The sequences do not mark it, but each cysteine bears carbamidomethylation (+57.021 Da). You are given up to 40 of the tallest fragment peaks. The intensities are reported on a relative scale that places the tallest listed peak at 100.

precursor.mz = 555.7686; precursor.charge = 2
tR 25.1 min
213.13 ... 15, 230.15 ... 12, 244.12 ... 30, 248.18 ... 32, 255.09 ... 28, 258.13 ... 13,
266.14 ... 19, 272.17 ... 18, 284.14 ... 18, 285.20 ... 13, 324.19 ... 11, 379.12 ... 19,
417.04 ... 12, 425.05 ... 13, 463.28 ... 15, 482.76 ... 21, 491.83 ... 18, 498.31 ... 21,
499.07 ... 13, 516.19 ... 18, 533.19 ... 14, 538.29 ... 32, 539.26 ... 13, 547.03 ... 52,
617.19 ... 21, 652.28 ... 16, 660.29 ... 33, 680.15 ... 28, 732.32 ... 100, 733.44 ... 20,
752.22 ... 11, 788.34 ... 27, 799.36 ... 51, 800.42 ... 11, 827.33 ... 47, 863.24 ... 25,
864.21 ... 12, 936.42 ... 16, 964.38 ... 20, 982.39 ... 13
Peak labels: 732.32 b6; 547.03 p-H2O²⁺; 248.18 y2; 244.12 a2; 255.09 b2-NH3; 863.24 b7; 617.19 b5; 482.76 b8²⁺; 498.31 y8²⁺ or b4-H2O; 964.38 b8; 733.44 b6 isotope; 379.12 y3; 516.19 b4; 272.17 b2; 936.42 a8; 864.21 b7 isotope
Best candidate: DRMLTDMTK (confidence 0.99)
Chemical formula: C44H79N13O16S2
Error: +1.6 ppm
Share of listed intensity explained: 49%
Backbone bonds with an ion: 6 of 8
From protein: Aerobic glycerol-3-phosphate dehydrogenase (glpD, P18158)
Location: 12-20
Order taken from the database: D1-R2, M3-L4

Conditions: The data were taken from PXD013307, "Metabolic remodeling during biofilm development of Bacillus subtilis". Source species: Bacillus subtilis subsp. subtilis NCIB 3610 = ATCC 6051 = DSM 10. Experimental condition: strain: NCIB 3610; material: pellicle biofilm cells; time: 28 h. enzyme=trypsin. Fragmented using HCD. Expect fragment mass errors of up to 0.5 m/z.